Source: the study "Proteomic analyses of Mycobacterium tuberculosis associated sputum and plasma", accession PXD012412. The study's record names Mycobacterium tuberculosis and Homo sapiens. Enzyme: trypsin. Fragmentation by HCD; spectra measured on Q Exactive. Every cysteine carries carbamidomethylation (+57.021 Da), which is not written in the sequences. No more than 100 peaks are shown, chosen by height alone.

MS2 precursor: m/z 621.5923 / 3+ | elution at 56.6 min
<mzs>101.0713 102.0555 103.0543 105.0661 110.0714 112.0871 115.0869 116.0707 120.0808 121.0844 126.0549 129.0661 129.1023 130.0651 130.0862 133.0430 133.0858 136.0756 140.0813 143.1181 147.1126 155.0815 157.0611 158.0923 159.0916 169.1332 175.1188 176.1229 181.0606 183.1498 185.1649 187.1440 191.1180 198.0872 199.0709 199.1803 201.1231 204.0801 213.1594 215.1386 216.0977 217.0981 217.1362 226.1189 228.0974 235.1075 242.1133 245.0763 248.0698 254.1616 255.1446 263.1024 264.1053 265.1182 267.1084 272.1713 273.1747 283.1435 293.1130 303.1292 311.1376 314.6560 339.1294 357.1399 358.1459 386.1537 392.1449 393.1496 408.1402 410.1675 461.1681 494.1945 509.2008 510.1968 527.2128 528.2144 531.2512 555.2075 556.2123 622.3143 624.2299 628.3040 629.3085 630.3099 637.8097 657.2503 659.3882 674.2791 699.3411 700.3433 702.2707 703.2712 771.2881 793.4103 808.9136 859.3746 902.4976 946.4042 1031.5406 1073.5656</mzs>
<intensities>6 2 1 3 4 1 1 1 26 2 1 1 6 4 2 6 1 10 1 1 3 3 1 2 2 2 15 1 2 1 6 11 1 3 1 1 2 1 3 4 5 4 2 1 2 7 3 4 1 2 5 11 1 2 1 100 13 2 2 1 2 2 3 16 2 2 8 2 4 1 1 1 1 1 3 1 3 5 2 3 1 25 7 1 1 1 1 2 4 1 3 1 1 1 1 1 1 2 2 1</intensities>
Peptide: FDEYFSQSCAPGSDPR
Est. probability: 99%
Explained intensity: 76%
Bond coverage: 11 of 15
Protein's organism: Homo sapiens
Neutral mass: 1861.755 Da
Order taken from the database: F1-D2, S6-Q7, G12-D14
Fragment ions: y2 = 272.1713, F immonium = 120.0808, y6 = 628.3040, internal PGSD = 357.1399, y1 = 175.1188, y2 13C = 273.1747, b2 = 263.1024, Y immonium = 136.0756, b3 = 392.1449, y6 13C = 629.3085, a2 = 235.1075, C(cam) immonium = 133.0430, Q immonium = 101.0713, y2-NH3 = 255.1446, internal SQ = 216.0977, b4 = 555.2075, internal DEY = 408.1402, y7 = 699.3411, internal DE = 245.0763, internal SQ-H2O = 198.0872, internal PG = 155.0815, y5 = 531.2512, internal PGS = 242.1133, b5 = 702.2707, a4 = 527.2128, internal EY = 293.1130, internal YF-CO = 283.1435, internal YF = 311.1376, internal PGSD 13C = 358.1459, F immonium 13C = 121.0844, y6++ = 314.6560, y9 = 946.4042, internal EY-CO = 265.1182, y2-H2O = 254.1616, b3 13C = 393.1496, y1-NH3 = 158.0923, E immonium = 102.0555, b4 13C = 556.2123, a5 = 674.2791, internal APG = 226.1189, b2 13C = 264.1053, y7 13C = 700.3433, internal SC = 248.0698, y6 13C2 = 630.3099, y8 = 859.3746, internal SQS = 303.1292, R-NH3 immonium = 112.0871, b5 13C = 703.2712, y1 13C = 176.1229, a4 13C = 528.2144